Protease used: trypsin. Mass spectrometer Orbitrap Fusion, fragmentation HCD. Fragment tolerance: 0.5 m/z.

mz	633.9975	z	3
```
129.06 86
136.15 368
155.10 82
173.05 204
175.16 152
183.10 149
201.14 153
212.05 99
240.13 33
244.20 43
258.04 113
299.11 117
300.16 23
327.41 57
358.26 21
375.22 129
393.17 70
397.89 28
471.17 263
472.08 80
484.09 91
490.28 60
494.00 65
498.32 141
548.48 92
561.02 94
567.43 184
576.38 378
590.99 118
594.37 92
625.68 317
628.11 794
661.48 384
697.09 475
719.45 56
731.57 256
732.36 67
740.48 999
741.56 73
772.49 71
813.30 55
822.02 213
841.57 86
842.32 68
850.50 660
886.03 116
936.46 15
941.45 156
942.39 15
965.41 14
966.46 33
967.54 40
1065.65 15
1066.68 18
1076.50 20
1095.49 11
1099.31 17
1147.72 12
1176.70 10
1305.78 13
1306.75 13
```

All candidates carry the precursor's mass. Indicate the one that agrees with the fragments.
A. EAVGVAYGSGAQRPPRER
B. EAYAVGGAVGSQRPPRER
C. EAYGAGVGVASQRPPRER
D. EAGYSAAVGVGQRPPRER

The answer is D. The number of matched b and y ions is 8 for A, 7 for B, 7 for C and 13 for D.

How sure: high, 99%
Marked peaks: 136.15 imm Y, 173.05 a2+, 175.16 y1+, 183.10 b2-H2O+, 201.14 b2+, 240.13 b3-H2O+, 258.04 b3+, 375.22 b8++, 393.17 a4+, 490.28 b5-H2O+, 494.00 y14+++, 498.32 y8++, 567.43 y10-H2O++ or y16+++, 576.38 y10++, 590.99 y17+++, 625.68 y11++, 628.11 precursor-H2O+++, 661.48 y12++, 697.09 y13++, 740.48 y14++, 822.02 y15++, 841.57 y16-H2O++, 850.50 y16++, 886.03 y17++